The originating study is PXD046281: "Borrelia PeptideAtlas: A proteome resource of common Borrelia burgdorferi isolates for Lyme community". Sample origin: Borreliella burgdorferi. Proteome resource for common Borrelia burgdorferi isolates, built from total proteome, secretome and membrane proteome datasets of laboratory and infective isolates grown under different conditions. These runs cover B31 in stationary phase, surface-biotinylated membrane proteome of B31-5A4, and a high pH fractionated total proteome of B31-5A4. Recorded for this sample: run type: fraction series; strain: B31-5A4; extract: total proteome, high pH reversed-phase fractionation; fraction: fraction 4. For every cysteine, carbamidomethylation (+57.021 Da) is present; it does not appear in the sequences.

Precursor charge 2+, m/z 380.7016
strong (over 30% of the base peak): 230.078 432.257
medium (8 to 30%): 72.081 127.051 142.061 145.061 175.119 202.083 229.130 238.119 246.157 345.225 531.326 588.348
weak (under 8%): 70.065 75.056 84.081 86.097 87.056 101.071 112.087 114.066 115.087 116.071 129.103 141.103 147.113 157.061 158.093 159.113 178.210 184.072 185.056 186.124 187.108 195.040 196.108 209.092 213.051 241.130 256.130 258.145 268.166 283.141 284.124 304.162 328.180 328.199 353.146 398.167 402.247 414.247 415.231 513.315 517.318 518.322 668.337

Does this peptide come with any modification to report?
Yes. Reportable: deamidation on N4.

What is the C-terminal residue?
Arginine, written R.

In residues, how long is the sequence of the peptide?
A total of 7 residues.

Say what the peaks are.
84.081 is imm. K-NH3, 86.097 is imm. L/I, 112.087 is imm. R-NH3, 145.061 is a2, 158.093 is y1-NH3, 175.119 is y1, 202.083 is a3, 230.078 is b3, 513.315 is y4-H2O, 531.326 is y4, 588.348 is y5

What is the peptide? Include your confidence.
- GDGN[Deamidated]IKR (high)